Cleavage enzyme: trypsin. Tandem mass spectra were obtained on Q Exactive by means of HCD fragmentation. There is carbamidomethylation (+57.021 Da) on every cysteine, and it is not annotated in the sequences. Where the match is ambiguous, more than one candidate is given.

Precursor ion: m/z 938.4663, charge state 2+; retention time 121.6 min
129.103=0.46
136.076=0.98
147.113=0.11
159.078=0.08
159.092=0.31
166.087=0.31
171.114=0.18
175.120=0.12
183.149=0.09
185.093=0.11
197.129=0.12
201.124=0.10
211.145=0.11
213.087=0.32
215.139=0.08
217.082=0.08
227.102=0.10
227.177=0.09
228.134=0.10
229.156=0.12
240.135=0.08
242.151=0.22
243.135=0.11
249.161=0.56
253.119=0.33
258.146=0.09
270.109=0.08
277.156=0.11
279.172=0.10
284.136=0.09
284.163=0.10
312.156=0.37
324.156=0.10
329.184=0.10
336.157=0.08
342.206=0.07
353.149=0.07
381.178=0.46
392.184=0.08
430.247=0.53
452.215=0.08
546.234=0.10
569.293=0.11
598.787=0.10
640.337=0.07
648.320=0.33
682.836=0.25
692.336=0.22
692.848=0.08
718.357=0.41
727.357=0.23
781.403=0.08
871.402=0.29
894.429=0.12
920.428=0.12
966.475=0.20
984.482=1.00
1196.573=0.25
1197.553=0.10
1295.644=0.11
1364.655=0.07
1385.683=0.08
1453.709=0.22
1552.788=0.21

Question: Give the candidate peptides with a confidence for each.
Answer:
- EEMRPEVLPDVSAVASF (0.99)

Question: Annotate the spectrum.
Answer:
  984.482 b8
  718.357 b13-H2O^2
  312.156 internal PDV
  648.320 b11^2
  253.119 y2
  166.087 y1
  871.402 b7
  682.836 b12-H2O^2
  1196.573 b10
  727.357 b13^2
  242.151 internal AVA
  1453.709 b13
  1552.788 b14
  966.475 b8-H2O
  569.293 internal PDVSAV
  1295.644 b11
  546.234 b4
  329.184 internal SAVA
  598.787 b10^2
  324.156 y3
  258.146 internal VSA
  240.135 internal VSA-H2O
  342.206 internal EVL
  1364.655 b12-H2O

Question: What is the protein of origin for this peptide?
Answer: Thypedin (NEMVEDRAFT_v1g238389, A7RHW3), residues 268 to 284.

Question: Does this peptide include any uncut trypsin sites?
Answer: None present.

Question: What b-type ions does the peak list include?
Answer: b4, b7, b8, b10, b11, b13 and b14.

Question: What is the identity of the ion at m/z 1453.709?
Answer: m/z 1453.709, ion b13, the first 13 residues (EEMRPEVLPDVSA), charge 1+.